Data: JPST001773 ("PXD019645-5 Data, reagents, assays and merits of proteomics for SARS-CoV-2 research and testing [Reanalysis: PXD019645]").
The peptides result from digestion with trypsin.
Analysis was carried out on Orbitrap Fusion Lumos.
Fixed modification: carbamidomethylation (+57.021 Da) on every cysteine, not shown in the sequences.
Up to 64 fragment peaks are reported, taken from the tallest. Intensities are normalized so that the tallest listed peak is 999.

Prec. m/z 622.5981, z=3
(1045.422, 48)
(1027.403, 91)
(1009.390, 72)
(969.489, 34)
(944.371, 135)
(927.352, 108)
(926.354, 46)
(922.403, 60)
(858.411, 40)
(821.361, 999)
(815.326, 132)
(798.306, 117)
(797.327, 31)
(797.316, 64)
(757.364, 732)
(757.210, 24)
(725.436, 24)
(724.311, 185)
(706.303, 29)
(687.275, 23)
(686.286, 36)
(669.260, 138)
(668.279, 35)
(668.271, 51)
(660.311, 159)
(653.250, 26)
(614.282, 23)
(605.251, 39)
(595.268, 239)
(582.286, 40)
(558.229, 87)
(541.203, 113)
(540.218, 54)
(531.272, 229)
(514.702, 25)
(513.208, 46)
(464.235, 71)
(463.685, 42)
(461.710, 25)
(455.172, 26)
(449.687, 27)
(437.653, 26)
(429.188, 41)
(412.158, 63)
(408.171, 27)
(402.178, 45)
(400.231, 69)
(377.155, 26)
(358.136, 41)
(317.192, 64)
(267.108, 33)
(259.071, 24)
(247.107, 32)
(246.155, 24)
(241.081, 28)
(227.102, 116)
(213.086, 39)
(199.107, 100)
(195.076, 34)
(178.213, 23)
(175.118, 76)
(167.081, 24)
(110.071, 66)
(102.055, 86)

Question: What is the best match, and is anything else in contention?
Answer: QYHEQEETPEMM(ox)AAR
Confidence in the match: high, 90%
Not ruled out: QYHEQEETPEM(ox)MAAR, very low, 5%
These differ only in where the modification sits.

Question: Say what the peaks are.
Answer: y1 175.118, y2 246.155, y3 317.192, y4 464.235, y5 595.268, y6 724.311, y7 821.361, y8 922.403, y8++ 461.710, b3 429.188, b4 558.229, b5 686.286, b6 815.326, b6++ 408.171, b7 944.371, b8 1045.422, y4-CH4SO 400.231, y5-CH4SO 531.272, y6-CH4SO 660.311, y6-H2O 706.303, y7-CH4SO 757.364, y7-H2O++ 402.178, y8-CH4SO 858.411, b3-NH3 412.158, b4-H2O 540.218, b4-NH3 541.203, b5-H2O 668.279, b5-NH3 669.260, b6-H2O 797.316, b6-NH3 798.306, b7-H2O 926.354, b7-NH3 927.352, b7-H2O++ 463.685, b8-H2O 1027.403, b8-NH3++ 514.702, int TP 199.107, int PE 227.102, int HE 267.108, imm E 102.055, imm H 110.071

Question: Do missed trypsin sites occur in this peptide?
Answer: None.

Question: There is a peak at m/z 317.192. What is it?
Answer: It is y3 at m/z 317.192: the last 3 residues (AAR), charge 1+.

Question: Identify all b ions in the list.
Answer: b3, b4, b5, b6, b7 and b8.